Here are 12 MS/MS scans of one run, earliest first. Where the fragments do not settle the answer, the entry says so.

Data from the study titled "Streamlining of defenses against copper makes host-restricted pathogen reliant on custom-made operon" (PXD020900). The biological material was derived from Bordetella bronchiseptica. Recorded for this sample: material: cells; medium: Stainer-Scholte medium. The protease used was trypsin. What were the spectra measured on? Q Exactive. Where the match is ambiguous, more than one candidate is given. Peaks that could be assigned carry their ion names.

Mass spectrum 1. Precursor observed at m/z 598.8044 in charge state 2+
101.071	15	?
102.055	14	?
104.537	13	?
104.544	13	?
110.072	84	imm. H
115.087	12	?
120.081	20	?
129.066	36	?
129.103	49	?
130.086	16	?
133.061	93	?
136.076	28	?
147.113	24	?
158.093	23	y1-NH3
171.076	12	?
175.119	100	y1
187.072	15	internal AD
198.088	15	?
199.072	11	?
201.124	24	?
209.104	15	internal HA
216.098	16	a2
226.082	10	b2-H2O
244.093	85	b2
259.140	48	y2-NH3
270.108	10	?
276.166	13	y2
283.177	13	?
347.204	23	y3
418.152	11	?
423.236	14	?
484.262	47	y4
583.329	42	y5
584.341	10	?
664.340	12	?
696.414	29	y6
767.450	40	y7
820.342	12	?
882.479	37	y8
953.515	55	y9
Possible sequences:
1. NQ[Deamidated]ADALVHATR, uncertain, 50%
2. N[Deamidated]QADALVHATR, uncertain, 45%
The fragments leave the site open.

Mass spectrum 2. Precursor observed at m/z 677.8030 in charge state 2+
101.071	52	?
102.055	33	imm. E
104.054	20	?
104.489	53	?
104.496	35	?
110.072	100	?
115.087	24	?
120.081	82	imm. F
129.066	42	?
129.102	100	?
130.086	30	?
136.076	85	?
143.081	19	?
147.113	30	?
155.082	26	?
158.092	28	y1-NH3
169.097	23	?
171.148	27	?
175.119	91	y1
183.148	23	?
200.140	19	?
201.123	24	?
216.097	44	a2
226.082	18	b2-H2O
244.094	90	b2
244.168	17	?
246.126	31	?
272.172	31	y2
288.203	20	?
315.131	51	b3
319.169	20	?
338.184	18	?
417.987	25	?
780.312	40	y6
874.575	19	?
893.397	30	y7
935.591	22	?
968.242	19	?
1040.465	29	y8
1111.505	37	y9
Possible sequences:
1. NEAFLSC[Propionamide]SC[Carbamidomethyl]PR, uncertain, 40%

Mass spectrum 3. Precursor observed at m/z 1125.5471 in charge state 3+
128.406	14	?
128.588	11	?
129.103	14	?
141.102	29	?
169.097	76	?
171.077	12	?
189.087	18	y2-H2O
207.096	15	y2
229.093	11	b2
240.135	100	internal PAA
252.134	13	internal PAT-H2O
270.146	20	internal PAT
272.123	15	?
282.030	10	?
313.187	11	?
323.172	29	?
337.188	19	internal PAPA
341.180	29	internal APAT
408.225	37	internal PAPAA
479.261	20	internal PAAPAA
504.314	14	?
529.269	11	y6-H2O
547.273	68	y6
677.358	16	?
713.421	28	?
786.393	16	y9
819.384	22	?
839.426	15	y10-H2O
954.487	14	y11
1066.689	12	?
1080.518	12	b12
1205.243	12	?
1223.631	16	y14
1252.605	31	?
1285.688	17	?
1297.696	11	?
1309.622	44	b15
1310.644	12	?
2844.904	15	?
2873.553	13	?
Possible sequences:
1. NNNGAGKPAAGQSAAPAASGGDAGSAPATPAPAAPAATST as its M+1 isotope, uncertain, 60%

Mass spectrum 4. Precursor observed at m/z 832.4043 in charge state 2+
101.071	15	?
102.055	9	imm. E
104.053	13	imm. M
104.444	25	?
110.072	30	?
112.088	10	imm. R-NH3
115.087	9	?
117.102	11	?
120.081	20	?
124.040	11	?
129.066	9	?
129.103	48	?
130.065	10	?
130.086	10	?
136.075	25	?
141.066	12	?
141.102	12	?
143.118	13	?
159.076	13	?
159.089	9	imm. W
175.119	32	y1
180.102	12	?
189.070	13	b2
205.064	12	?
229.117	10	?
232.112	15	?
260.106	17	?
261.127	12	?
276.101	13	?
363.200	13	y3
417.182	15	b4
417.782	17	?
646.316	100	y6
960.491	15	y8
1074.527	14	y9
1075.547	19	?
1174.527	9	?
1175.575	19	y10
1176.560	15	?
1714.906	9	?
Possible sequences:
1. MGLDATNKWPGETSR as its M+1 isotope, secure, 99%

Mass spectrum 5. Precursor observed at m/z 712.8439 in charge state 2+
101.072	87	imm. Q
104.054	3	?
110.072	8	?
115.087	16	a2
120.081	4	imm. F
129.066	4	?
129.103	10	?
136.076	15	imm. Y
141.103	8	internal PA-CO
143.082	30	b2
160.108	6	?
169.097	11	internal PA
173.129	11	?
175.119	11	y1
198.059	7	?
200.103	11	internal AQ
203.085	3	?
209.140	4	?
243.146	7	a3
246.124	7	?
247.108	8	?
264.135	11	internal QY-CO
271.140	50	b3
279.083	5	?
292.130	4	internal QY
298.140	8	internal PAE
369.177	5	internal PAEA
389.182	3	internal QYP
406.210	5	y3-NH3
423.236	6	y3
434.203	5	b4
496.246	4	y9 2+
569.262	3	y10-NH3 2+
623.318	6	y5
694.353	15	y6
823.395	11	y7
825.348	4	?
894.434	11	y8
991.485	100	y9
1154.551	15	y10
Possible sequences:
1. AAQYPAEAAEFTR, secure, 99%

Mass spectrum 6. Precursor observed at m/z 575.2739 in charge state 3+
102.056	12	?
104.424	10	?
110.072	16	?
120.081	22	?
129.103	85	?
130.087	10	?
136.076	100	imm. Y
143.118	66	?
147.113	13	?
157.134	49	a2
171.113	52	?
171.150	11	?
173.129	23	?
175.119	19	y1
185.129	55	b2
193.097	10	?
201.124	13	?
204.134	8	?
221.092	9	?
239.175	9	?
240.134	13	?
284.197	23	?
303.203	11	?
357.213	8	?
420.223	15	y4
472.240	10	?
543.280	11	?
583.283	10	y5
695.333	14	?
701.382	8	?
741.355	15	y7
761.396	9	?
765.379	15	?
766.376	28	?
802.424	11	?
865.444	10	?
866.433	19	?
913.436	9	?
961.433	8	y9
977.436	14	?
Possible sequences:
1. ALSAYANAGYGTYGTSR as its M+1 isotope, probable, 85%

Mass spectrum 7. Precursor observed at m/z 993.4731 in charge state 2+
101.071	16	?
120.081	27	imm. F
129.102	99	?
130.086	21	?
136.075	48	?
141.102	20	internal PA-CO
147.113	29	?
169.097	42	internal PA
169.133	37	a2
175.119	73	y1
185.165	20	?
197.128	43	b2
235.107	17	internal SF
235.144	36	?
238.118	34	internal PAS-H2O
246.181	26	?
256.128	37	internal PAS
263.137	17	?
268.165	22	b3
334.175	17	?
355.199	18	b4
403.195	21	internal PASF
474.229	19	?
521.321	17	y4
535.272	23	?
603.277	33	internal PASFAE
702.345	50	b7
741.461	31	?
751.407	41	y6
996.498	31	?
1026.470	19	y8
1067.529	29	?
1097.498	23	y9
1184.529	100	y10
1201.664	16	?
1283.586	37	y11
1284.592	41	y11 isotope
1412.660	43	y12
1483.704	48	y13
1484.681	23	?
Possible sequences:
1. VPASFAEVSAC[Carbamidomethyl]DTEAFKR as its M+1 isotope, secure, 99%

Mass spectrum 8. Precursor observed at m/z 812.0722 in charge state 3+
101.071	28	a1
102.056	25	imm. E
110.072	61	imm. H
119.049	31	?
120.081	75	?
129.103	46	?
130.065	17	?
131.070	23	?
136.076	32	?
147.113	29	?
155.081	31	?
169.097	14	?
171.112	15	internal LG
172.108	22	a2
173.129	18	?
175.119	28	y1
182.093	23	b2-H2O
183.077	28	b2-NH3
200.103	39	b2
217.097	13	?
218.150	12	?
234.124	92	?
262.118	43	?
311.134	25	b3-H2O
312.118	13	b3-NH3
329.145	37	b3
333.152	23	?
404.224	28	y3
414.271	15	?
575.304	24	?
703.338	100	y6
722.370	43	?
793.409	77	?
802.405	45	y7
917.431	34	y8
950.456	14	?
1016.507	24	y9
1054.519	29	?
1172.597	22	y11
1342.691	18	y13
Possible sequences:
1. QAEPTAENHLGLGVVDVPSDTQR as its M+1 isotope, probable, 85%

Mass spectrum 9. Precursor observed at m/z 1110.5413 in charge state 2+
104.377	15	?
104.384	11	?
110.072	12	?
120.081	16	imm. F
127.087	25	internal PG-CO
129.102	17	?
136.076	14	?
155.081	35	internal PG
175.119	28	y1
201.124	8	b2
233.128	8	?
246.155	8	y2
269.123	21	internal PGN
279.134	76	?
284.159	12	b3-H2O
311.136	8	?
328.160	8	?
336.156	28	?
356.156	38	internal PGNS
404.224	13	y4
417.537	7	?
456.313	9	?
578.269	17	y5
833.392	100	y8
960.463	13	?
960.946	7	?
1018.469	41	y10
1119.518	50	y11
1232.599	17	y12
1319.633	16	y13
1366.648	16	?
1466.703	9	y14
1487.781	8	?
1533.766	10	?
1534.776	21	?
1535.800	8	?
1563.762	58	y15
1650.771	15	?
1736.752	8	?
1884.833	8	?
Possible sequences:
1. ISTPGNSPFSLTGQPSAC[Propionamide]GTAR, favoured, 75%

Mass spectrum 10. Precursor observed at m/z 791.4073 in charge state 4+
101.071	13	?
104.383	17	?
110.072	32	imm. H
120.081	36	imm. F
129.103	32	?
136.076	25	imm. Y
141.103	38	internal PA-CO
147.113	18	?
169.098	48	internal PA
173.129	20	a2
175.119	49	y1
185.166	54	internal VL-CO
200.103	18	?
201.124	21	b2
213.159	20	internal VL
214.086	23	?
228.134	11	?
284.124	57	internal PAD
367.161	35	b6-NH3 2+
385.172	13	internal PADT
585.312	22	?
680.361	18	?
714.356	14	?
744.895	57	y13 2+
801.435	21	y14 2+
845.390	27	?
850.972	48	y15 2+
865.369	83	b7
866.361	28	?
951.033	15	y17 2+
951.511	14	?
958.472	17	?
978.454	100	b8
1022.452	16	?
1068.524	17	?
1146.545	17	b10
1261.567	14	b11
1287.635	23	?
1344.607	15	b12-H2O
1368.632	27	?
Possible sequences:
1. SLDRYDDLPADTVVLPSHGRPFVGLHER as its M+1 isotope, probable, 90%

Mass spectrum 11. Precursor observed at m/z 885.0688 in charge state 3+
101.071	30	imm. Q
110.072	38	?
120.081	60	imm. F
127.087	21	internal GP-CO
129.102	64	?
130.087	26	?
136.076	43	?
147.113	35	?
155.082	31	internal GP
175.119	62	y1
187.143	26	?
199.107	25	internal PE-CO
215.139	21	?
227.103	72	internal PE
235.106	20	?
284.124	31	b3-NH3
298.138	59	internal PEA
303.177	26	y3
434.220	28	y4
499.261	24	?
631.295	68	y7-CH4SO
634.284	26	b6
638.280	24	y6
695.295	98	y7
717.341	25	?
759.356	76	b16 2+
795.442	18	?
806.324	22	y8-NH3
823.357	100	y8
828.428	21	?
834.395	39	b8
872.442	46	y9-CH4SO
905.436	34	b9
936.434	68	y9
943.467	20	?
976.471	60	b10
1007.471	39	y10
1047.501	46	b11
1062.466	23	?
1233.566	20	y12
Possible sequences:
1. KGDDFASLAAANSDGPEALQGGM[Oxidation]MGAR, favoured, 80%
2. KGDDFASLAAANSDGPEALQGGMM[Oxidation]GAR, outside chance, 15%
The fragments leave the site open.

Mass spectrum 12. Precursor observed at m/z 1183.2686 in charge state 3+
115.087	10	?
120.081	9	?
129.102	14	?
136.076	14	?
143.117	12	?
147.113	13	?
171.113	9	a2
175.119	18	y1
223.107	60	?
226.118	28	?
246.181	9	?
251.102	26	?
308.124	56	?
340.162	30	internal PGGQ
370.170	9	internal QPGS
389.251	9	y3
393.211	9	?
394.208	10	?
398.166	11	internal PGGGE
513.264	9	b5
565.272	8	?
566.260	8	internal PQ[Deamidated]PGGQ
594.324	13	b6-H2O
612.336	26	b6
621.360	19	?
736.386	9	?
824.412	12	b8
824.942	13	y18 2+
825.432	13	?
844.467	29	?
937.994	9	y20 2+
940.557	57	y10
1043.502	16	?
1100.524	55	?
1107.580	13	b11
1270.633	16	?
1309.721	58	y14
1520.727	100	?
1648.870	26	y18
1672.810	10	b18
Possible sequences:
1. TPADKVPDPVSPGGGEPAPQ[Deamidated]PGGQPGSQPGGGGLITLR as its M+1 isotope, uncertain, 50%
2. TPADKVPDPVSPGGGEPAPQPGGQPGSQPGGGGLITLR as its M+2 isotope, outside chance, 35%
A deamidated peptide is hard to tell from a heavier isotope of the unmodified one.